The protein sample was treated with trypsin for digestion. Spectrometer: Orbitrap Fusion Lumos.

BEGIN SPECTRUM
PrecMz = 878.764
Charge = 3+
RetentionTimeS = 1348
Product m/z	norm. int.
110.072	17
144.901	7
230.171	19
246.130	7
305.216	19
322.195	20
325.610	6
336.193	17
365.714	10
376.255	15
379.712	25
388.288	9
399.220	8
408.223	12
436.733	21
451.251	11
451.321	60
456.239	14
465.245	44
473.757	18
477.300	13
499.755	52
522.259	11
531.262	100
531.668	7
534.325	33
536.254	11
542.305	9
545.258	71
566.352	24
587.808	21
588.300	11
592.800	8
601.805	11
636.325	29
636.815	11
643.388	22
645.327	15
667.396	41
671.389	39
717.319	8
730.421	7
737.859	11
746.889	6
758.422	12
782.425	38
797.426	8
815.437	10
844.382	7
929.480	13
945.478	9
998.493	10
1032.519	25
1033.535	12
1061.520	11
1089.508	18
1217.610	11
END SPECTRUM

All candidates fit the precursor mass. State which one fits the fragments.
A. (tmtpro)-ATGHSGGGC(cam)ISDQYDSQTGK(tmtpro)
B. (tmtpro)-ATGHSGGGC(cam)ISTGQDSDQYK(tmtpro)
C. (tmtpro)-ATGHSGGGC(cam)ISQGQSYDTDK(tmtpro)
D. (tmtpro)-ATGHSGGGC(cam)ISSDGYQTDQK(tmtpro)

Answer C: (tmtpro)-ATGHSGGGC(cam)ISQGQSYDTDK(tmtpro). Series b and y, matched ions: 17 for A, 17 for B, 24 for C and 17 for D.

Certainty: almost certain
Peak annotations: immonium H (110.072); intact tag (305.216); b4(2+) (336.193); b1 (376.255); b5(2+) (379.712); b6-18(2+) (399.220); b6(2+) (408.223); b7(2+) (436.733); y1 (451.321); b8-18(2+) (456.239); b8(2+) (465.245); b2 (477.300); b3 (534.325); b9-18(2+) (536.254); b9(2+) (545.258); y2 (566.352); b10-18(2+) (592.800); b10(2+) (601.805); a4 (643.388); b11(2+) (645.327); y3 (667.396); b4 (671.389); a5 (730.421); b13(2+) (737.859); b5 (758.422); y4 (782.425); b6-18 (797.426); b6 (815.437); b8 (929.480); y5 (945.478); y6 (1032.519); a9 (1061.520); b9 (1089.508); y8 (1217.610)